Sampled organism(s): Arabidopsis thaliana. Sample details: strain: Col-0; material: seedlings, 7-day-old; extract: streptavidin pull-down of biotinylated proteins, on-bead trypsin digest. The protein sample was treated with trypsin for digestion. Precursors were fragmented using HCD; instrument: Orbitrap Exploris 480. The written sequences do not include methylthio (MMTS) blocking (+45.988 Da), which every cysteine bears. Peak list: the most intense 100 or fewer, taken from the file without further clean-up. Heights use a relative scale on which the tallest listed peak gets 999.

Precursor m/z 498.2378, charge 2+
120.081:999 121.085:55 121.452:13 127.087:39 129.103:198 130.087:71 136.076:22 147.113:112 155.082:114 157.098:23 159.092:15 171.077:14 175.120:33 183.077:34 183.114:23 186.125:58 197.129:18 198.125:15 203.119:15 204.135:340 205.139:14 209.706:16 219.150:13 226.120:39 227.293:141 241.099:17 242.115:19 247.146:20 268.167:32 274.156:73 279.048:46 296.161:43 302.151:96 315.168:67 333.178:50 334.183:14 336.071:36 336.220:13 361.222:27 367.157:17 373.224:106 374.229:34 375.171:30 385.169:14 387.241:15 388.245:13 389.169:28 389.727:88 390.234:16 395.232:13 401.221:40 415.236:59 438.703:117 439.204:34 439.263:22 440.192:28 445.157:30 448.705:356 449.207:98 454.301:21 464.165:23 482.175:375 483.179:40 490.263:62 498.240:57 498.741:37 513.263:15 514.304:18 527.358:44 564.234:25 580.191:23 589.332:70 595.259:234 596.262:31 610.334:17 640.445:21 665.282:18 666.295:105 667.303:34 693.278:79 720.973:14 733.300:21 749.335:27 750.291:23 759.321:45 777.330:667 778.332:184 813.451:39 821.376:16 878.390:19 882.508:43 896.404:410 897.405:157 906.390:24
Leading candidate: VFT(-18.01)AICEGK
Reliability: good
Other candidates: none
Modifications: dehydration on T3
Theoretical neutral mass: 994.4616 Da
Mass error: -0.6 ppm
Share of listed intensity explained: 65%
Backbone bonds with an ion: 8 of 8
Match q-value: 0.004
Measured neutral mass: 994.461 Da
What each peak is:
- F immonium, 120.081
- F immonium isotope, 121.085
- internal T(-18.01)A-CO, 127.087
- y1-H2O, 129.103
- y1-NH3, 130.087
- y1, 147.113
- internal T(-18.01)A, 155.082
- y2-H2O, 186.125
- y2, 204.135
- y2 isotope, 205.139
- a2, 219.150
- b2, 247.146
- internal T(-18.01)AI, 268.167
- internal CE, 279.048
- internal FT(-18.01)A, 302.151
- y3-H2O, 315.168
- y3, 333.178
- y3 isotope, 334.183
- internal CEG, 336.071
- a4, 373.224
- a4 isotope, 374.229
- y7^2, 375.171
- b4, 401.221
- internal FT(-18.01)AI, 415.236
- y8-NH3^2, 440.192
- y8^2, 448.705
- y8^2 isotope, 449.207
- y4-H2O, 464.165
- y4, 482.175
- y4 isotope, 483.179
- prec^2, 498.240
- prec^2 isotope, 498.741
- b5, 514.304
- y5, 595.259
- y5 isotope, 596.262
- y6, 666.295
- y6 isotope, 667.303
- y7, 749.335
- y8-H2O, 878.390
- y8, 896.404
- y8 isotope, 897.405